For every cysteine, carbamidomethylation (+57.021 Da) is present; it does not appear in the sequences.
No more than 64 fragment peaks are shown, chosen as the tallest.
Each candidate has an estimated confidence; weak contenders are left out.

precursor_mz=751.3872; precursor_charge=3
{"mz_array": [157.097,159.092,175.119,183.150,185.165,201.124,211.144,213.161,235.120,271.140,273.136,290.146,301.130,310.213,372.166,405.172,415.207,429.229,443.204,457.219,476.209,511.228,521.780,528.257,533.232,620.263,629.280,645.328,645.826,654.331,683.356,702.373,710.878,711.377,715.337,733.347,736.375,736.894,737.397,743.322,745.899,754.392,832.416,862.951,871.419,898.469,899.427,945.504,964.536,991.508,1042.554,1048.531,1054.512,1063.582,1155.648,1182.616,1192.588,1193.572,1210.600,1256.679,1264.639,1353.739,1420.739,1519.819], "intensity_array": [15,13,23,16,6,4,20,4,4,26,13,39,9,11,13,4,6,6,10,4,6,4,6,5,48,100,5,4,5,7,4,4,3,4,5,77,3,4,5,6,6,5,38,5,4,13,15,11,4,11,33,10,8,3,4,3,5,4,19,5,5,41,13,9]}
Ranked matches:
* GVNWASFHPTLPLVISGADDR 99%
Molecular formula: C102H154N28O30; Monoisotopic mass: 2251.1386 Da; Precursor error: +0.5 ppm; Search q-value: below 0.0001; From protein: Coatomer subunit alpha (CPC23, D8LL95); Species: Ectocarpus siliculosus
What each peak is: b2 157.097, imm. W 159.092, y1 175.119, int. LP-28 183.150, int. LV-28 185.165, int. IS 201.124, int. LP 211.144, int. LV 213.161, int. HP 235.120, b3 271.140, int. NW-28 273.136, y2 290.146, int. NW 301.130, int. PLV 310.213, int. NWA 372.166, y3 405.172, int. ASFH 443.204, b4 457.219, y4 476.209, b5-17 511.228, y10^2+ 521.780, b5 528.257, y5 533.232, y6 620.263, b12-18^2+ 645.328, b12-18^2+ isotope 645.826, b12^2+ 654.331, b13^2+ 710.878, b13^2+ isotope 711.377, y7-18 715.337, y7 733.347, y14-18^2+ 736.894, y14-18^2+ isotope 737.397, y14^2+ 745.899, y8 832.416, y16^2+ 862.951, y17^2+ 898.469, y9 945.504, y18^2+ 991.508, y10 1042.554, y19^2+ 1048.531, b11-18 1192.588, b11-17 1193.572, b11 1210.600, y12 1256.679, y13 1353.739, b13 1420.739, b14 1519.819

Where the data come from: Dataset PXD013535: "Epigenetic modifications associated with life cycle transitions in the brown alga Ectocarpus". The material is from Ectocarpus siliculosus. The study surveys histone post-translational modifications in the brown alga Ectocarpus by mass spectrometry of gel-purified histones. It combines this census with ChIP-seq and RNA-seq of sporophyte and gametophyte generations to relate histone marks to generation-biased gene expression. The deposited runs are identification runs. Recorded for this sample: strain: Ec32; material: histones from isolated nuclei; extract: acid-extracted histones, SDS-PAGE gel band, protease digest. Peptides were produced with trypsin as the protease. MS2 spectra: HCD, acquired on Q Exactive HF-X.